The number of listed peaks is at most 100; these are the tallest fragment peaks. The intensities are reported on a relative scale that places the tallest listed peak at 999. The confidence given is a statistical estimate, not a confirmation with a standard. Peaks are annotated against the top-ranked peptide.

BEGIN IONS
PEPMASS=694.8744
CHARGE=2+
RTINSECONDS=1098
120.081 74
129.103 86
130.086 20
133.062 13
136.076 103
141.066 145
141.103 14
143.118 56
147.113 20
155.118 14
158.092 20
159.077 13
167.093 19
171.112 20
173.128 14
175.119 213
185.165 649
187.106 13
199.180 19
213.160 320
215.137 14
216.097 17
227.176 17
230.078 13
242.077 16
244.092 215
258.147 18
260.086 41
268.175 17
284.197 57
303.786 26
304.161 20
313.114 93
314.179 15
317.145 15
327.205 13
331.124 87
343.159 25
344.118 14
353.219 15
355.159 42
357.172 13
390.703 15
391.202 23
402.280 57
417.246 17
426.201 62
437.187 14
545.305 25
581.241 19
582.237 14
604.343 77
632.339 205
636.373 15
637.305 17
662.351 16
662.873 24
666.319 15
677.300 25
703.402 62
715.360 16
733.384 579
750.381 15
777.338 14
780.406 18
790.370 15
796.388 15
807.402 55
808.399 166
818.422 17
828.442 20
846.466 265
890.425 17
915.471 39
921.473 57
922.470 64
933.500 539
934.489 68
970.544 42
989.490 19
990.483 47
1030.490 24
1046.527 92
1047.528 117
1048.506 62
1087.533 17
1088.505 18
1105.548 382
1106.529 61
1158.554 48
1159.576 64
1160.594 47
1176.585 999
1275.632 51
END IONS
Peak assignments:
y1+ +R: 175.119
y2+ +E: 304.161
y3+ +L: 417.246
y4+ +Q: 545.305
y5+ +S: 632.339
y6+ +T: 733.384
y7+ +I: 846.466
y8+ +S: 933.500
y9+ +D[+57.0215]: 1105.548
y10+ +A: 1176.585
b2+ +LV: 213.160
b3+ +A: 284.197
y1-NH3+: 158.092
y9-H2O+: 1087.533
a2+: 185.165
VA-CO internal: 143.118
VA internal: 171.112
IT internal: 215.137
SQ internal: 216.097
D[+57.0215]S-H2O internal: 242.077
AD[+57.0215] internal: 244.092
D[+57.0215]S internal: 260.086
AD[+57.0215]S-H2O internal: 313.114
TSQ internal: 317.145
AD[+57.0215]S internal: 331.124
VAD[+57.0215] internal: 343.159
Sequences that fit: {"LVAD[+57.0215]SITSQLER": 0.90}
PTMs: carbamidomethylation on D4; Calculated monoisotopic mass: 1387.7307 Da; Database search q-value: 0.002; From protein: Small ribosomal subunit protein uS3 (rpsC, P0A7V5); Protein positions: 115-126; Protein's organism: Escherichia coli; Observed mass: 1387.734 Da; Order not fixed by the main ion series: L1-V2

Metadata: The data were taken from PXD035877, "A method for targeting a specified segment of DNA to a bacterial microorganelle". Species: Escherichia coli. The sample: strain: JW0336 (Keio collection, lacI deletion); material: affinity-purified Pdu microcompartments; treatment: L-arabinose induction; dose: 0.4% L-arabinose; time: 1 h induction; medium: M9 minimal medium with 0.2% glucose; extract: SDS-PAGE gel band tryptic digest; method: nanoLC C18, solariX XR FT-ICR, HCD MS/MS. Protein cleavage by trypsin. Fragmentation mode: HCD.